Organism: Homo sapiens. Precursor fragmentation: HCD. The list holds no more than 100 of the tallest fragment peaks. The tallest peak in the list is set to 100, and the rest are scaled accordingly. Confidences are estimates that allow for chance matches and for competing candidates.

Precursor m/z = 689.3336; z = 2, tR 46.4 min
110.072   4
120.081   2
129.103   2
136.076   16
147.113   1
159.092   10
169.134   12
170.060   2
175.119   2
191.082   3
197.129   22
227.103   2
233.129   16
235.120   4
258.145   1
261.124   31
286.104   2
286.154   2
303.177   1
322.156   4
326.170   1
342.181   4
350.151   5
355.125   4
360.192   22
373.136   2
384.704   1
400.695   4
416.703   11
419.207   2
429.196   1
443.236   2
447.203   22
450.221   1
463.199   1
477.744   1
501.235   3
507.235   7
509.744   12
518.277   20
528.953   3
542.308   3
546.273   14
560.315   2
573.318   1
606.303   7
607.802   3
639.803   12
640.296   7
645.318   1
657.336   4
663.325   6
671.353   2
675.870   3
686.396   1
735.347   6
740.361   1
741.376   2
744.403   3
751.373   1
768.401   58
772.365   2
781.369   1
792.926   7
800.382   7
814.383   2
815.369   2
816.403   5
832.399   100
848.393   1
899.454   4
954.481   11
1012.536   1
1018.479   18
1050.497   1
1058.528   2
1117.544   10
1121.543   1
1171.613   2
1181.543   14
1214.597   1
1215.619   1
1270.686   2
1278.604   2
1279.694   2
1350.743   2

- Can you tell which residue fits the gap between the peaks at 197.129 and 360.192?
  Difference 163.063, in line with tyrosine (Y) (residue mass 163.063).

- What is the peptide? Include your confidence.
  VPYWPEVGM(+15.99)QR - 0.90

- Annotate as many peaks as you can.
  y1+: 175.119
y2+: 303.177
y4+: 507.235
y5+: 606.303
y6+: 735.347
y7+: 832.399
y7++: 416.703
y8+: 1018.479
y8++: 509.744
y9+: 1181.543
y10+: 1278.604
y10++: 639.803
b2+: 197.129
b3+: 360.192
b4+: 546.273
b6+: 772.365
y2-NH3+: 286.154
y4-CH4SO+: 443.236
y5-CH4SO+: 542.308
y6-CH4SO+: 671.353
y7-CH4SO+: 768.401
y7-H2O+: 814.383
y7-NH3+: 815.369
y7-CH4SO++: 384.704
y8-CH4SO+: 954.481
y8-CH4SO++: 477.744
y8-NH3++: 501.235
y9-CH4SO+: 1117.544
y10-CH4SO+: 1214.597
y10-CH4SO++: 607.802
b3-H2O+: 342.181
a2+: 169.134
a4+: 518.277
parent-CH4SO++: 657.336
internal PE: 227.103
internal PY-CO: 233.129
internal PY: 261.124
internal YW-CO: 322.156
internal PEV: 326.170
internal YW: 350.151
internal PYW: 447.203
Y immonium: 136.076
W immonium: 159.092

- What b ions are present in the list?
  b2, b3, b4 and b6.

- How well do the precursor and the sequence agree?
  With a calculated m/z of 689.3346, the error comes to -1.5 ppm.

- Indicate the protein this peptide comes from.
  Tyrosine-protein phosphatase non-receptor type 6 (PTPN6, P29350), residues 362 to 372.